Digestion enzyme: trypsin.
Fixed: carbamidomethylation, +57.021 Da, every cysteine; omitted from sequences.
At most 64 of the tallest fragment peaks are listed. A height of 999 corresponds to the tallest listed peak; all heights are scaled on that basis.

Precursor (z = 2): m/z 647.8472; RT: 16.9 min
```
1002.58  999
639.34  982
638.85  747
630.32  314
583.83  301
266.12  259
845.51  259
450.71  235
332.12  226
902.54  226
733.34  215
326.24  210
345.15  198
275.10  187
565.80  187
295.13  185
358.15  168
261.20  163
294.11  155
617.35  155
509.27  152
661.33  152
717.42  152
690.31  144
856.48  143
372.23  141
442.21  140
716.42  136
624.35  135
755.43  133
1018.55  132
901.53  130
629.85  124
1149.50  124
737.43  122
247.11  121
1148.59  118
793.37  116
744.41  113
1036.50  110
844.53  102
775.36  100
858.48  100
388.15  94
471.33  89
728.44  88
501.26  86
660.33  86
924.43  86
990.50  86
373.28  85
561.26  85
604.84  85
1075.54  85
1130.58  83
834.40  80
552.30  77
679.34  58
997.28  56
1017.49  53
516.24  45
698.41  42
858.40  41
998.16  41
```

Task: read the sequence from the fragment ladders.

The 2+ precursor at m/z 647.8472 corresponds to a neutral mass of 1293.680 Da.

Reading from the C-terminal end, the y series starts at water plus a proton (19.018):
y? 373.28: +354.26 = an unread stretch
y? 617.35: +244.07 = a gap that could be D + E, or M(+15.99) + P
y? 716.42: +99.07 = V
y? 844.53: +128.11 = K
Taking the last y ion from MH+ leaves 450.16 = an unread stretch

b ladder as read from the N-terminus, with a proton (1.007) as the base:
b? 793.37: +792.36 = an unread stretch
b? 1148.59: +355.22 = an unread stretch
Gap from the last b ion to MH+ - H2O: 128.09 = K

From b 793.37, y 617.35 and the neutral mass: 115.03 = D
From b 793.37, y 373.28 and the neutral mass: 129.04 = E
From b 1148.59, y 373.28 and the neutral mass: 226.18 = a mass that would fit L/I + L/I

These singly charged ions give only part of the sequence: {450.16}KVDE{226.18}K.

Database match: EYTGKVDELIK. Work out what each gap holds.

EYTG weighs 450.175, for the gap of 450.16.
LI weighs 226.168, for the gap of 226.18.
Peptide mass: 1293.682 Da (calculated).

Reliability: very high, 99%
Peak labels: b2-H2O+ = 275.10; y3+ = 373.28; b5-H2O+ = 561.26; y5+ = 617.35; p-H2O++ = 638.85; p-NH3++ = 639.34; b6-H2O+ = 660.33; y6-H2O+ = 698.41; y6+ = 716.42; b7-H2O+ = 775.36; b7+ = 793.37; y7+ = 844.53; y8+ = 901.53; y9+ = 1002.58; b9-H2O+ = 1017.49; b10-H2O+ = 1130.58; b10+ = 1148.59